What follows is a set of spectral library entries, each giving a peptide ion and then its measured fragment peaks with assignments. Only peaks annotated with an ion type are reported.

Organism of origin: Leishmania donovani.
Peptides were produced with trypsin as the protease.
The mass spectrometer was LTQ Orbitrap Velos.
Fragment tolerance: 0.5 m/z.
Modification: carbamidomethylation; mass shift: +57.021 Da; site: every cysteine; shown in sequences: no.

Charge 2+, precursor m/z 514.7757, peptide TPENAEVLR
mz 701.39 abund 100 (y6),
mz 830.41 abund 82 (y7),
mz 387.26 abund 58 (y3),
mz 175.04 abund 50 (y1),
mz 587.34 abund 47 (y5),
mz 288.26 abund 40 (y2),
mz 328.14 abund 39 (b3),
mz 199.03 abund 31 (b2),
mz 310.09 abund 27 (b3-H2O),
mz 464.39 abund 26 (y8(2+)),
mz 425.21 abund 24 (b4-NH3),
mz 171.09 abund 23 (a2),
mz 442.29 abund 17 (b4),
mz 181.07 abund 13 (b2-H2O),
mz 684.35 abund 11 (y6-NH3),
mz 158.10 abund 9 (y1-NH3),
mz 424.26 abund 8 (b4-H2O),
mz 625.33 abund 8 (b6-NH3),
mz 271.14 abund 8 (y2-NH3),
mz 157.12 abund 7 (y1-H2O)
Reliability: 99%

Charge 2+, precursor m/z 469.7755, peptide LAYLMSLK
mz 754.34 abund 100 (y6),
mz 185.02 abund 31 (b2),
mz 591.29 abund 27 (y5),
mz 478.30 abund 17 (y4),
mz 156.99 abund 17 (a2),
mz 433.21 abund 10 (a4),
mz 825.47 abund 10 (y7),
mz 348.21 abund 9 (b3),
mz 347.22 abund 6 (y3),
mz 147.10 abund 4 (y1),
mz 260.19 abund 3 (y2),
mz 661.40 abund 3 (b6-H2O),
mz 242.26 abund 2 (y2-H2O)
Reliability: 99%

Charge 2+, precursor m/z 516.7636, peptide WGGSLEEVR
mz 532.24 abund 100 (y4),
mz 274.13 abund 79 (y2),
mz 403.18 abund 73 (y3),
mz 789.36 abund 58 (y7),
mz 175.01 abund 51 (y1),
mz 645.31 abund 48 (y5),
mz 846.39 abund 36 (y8),
mz 732.41 abund 35 (y6),
mz 244.04 abund 26 (b2),
mz 483.23 abund 20 (b5-H2O),
mz 301.19 abund 12 (b3),
mz 714.32 abund 12 (y6-H2O),
mz 256.10 abund 11 (y2-H2O),
mz 627.32 abund 10 (y5-H2O)
Reliability: 99%

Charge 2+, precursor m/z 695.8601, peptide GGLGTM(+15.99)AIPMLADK
mz 717.45 abund 100 (b8),
mz 858.48 abund 79 (y8),
mz 1005.57 abund 72 (y9),
mz 446.20 abund 67 (y4),
mz 787.51 abund 65 (y7),
mz 1058.54 abund 54 (b11),
mz 945.29 abund 53 (b10),
mz 333.22 abund 46 (y3),
mz 244.18 abund 44 (y2-H2O),
mz 228.09 abund 42 (b3),
mz 674.37 abund 38 (y6),
mz 262.05 abund 30 (y2)
Reliability: 99%

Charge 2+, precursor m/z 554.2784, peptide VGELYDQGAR
mz 709.24 abund 100 (y6),
mz 431.20 abund 31 (y4),
mz 822.40 abund 29 (y7),
mz 286.13 abund 19 (b3),
mz 303.13 abund 15 (y3),
mz 399.23 abund 15 (b4),
mz 1008.56 abund 13 (y9),
mz 413.25 abund 13 (y4-H2O),
mz 371.22 abund 10 (a4),
mz 258.15 abund 9 (a3),
mz 677.33 abund 6 (b6),
mz 285.21 abund 5 (y3-H2O),
mz 381.23 abund 4 (b4-H2O),
mz 175.04 abund 4 (y1)
Reliability: 99%